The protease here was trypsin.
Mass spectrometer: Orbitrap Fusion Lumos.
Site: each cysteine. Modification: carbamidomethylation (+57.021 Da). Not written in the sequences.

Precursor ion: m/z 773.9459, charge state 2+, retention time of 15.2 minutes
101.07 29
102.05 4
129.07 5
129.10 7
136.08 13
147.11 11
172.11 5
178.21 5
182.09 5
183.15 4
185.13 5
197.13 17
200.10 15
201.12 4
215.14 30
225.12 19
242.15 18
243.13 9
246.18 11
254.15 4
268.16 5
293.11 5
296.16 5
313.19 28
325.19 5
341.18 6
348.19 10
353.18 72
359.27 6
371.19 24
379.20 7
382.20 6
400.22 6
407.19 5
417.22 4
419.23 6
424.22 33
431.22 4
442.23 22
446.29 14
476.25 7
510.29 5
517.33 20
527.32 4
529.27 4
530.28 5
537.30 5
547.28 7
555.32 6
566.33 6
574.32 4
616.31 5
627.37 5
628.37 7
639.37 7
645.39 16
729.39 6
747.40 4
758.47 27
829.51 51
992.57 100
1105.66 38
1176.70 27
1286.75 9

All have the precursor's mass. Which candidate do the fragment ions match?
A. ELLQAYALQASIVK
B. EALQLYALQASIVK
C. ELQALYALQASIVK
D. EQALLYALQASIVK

Option C. The matched b and y ions number 11 for A, 12 for B, 15 for C and 12 for D.

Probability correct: 99%
Marked peaks:
y1	147.11
y2	246.18
y3	359.27
y4	446.29
y5	517.33
y6	645.39
y7	758.47
y8	829.51
y9	992.57
y10	1105.66
y11	1176.70
b2	243.13
b3	371.19
b4	442.23
b5	555.32
y1-18	129.10
y6-17	628.37
y12-18	1286.75
b2-18	225.12
b3-18	353.18
b4-18	424.22
b5-18	537.30
a1	102.05
a2	215.14
a5	527.32
int QA-28	172.11
int AL	185.13
int QA	200.10
int SI	201.12
int LQ	242.15
int LQA	313.19
int ALY	348.19
int LQAS	400.22
int ALYA	419.23
int QALY	476.25
immonium Q	101.07
immonium Y	136.08